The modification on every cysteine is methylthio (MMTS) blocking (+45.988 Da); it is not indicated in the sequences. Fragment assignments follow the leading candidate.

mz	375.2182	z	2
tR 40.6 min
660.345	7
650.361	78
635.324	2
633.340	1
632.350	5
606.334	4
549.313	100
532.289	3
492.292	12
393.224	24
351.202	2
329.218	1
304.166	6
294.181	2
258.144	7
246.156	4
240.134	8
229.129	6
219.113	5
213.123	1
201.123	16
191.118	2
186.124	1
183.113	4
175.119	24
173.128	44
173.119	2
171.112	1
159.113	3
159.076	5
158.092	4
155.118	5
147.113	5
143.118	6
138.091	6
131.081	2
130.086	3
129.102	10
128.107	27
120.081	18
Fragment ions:
Imm-F 120.081
internal TG-28 131.081
y1-17 158.092
internal TG 159.076
a2 173.128
y1 175.119
b2-18 183.113
internal FA-28 191.118
b2 201.123
internal FA 219.113
y2-17 229.129
b3-18 240.134
y2 246.156
b3 258.144
internal GVF 304.166
y3 393.224
y4 492.292
y5-17 532.289
y5 549.313
y6-18 632.350
y6-17 633.340
y6 650.361
Potential peptides:
#1 VTGVFAR, probability 99%
Modified residues: none; Formula: C34H56N10O9; Calculated monoisotopic mass: 748.4232 Da; Precursor mass error: -1.8 ppm; Cleavages seen: 6 of 6; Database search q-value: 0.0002

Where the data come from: Organism: Marchantia polymorpha. The digestion used trypsin. Which instrument and fragmentation? Orbitrap Exploris 480 and HCD.